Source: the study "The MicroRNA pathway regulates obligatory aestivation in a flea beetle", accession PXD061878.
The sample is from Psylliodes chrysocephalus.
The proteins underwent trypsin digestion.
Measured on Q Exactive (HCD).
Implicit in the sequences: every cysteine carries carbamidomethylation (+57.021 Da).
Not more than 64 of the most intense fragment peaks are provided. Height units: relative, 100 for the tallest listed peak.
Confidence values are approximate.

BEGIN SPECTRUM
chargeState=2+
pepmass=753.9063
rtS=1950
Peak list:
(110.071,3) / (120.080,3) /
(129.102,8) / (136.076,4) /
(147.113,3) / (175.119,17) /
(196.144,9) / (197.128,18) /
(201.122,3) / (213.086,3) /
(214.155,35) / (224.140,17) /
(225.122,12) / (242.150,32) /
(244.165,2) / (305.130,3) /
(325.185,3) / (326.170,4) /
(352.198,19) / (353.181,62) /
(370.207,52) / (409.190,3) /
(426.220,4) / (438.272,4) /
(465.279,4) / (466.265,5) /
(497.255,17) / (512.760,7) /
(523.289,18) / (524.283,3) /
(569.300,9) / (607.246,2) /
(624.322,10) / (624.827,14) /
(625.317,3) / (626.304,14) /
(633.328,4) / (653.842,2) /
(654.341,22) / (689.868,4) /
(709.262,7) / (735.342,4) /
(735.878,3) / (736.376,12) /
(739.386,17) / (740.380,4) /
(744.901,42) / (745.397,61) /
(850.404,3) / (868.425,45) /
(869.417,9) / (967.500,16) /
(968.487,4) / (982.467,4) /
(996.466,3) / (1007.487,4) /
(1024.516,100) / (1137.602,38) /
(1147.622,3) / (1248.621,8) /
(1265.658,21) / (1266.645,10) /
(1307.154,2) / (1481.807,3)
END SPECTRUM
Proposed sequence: QLQIGVELEANHR
Probability correct: 0.99
Other contenders: none in contention
Modified residues: none
Chemical formula: C64H107N21O21
Calculated monoisotopic mass: 1505.7950 Da
Precursor mass error: +2.0 ppm
Matched intensity: 81%
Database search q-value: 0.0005
Source protein: Uncharacterized protein (PSYICH_LOCUS6138, A0A9P0CTA2)
Protein positions: 238-250
Annotation: 110.071 = immonium H; 175.119 = y(1); 214.155 = a(2); 224.140 = b(2)-H2O; 225.122 = b(2)-NH3; 242.150 = b(2); 352.198 = b(3)-H2O; 353.181 = b(3)-NH3; 370.207 = b(3); 409.190 = y(3)-NH3; 426.220 = y(3); 465.279 = b(4)-H2O; 466.265 = b(4)-NH3; 497.255 = y(4); 512.760 = y(9)^2; 523.289 = b(5)-NH3; 569.300 = y(10)^2; 624.322 = y(11)-H2O^2; 624.827 = y(11)-NH3^2; 626.304 = y(5); 633.328 = y(11)^2; 689.868 = y(12)^2; 739.386 = y(6); 744.901 = prec-H2O^2; 745.397 = prec-NH3^2; 850.404 = y(7)-H2O; 868.425 = y(7); 967.500 = y(8); 1007.487 = y(9)-NH3; 1024.516 = y(9); 1137.602 = y(10); 1248.621 = y(11)-NH3; 1265.658 = y(11)